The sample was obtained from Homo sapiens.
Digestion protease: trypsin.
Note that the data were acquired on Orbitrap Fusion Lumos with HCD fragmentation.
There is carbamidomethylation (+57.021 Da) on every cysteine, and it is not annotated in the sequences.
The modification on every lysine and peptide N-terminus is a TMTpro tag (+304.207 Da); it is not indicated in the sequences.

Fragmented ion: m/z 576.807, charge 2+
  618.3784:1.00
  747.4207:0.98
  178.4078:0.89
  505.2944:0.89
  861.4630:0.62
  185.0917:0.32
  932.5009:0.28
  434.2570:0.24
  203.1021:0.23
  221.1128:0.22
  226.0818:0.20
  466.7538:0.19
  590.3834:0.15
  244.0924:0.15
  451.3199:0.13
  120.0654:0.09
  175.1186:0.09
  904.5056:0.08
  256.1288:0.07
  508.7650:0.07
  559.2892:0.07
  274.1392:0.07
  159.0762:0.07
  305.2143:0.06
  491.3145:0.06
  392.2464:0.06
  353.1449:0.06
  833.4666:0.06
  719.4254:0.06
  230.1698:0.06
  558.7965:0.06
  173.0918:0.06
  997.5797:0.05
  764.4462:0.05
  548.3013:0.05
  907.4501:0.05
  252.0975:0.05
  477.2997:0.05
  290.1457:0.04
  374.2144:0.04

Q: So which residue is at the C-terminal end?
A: Threonine, i.e. T.

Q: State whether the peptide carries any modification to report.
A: No modifications to list.

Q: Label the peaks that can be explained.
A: {"y1 +T": 120.0654, "y2 +T": 221.1128, "b1 +E": 434.2570, "b2 +A": 505.2944, "b3 +I": 618.3784, "b4 +E": 747.4207, "b5 +N": 861.4630, "b6 +A": 932.5009, "y2-H2O": 203.1021, "y3-H2O": 274.1392, "a2": 477.2997, "a3": 590.3834, "a4": 719.4254, "a5": 833.4666, "a6": 904.5056, "internal AT": 173.0918, "internal EN-H2O": 226.0818, "internal EN": 244.0924, "whole tag": 305.2143}

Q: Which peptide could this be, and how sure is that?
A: EAIENATT
Est. probability: 0.99

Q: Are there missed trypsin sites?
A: No missed cleavages.

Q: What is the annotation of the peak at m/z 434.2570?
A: The ion observed at m/z 434.2570 is b1. It represents the first residue (E), charge 1+.

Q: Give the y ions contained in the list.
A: y1 and y2.

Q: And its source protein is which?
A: Charged multivesicular body protein 4a (CHMP4A, Q9BY43), residues 91 to 98.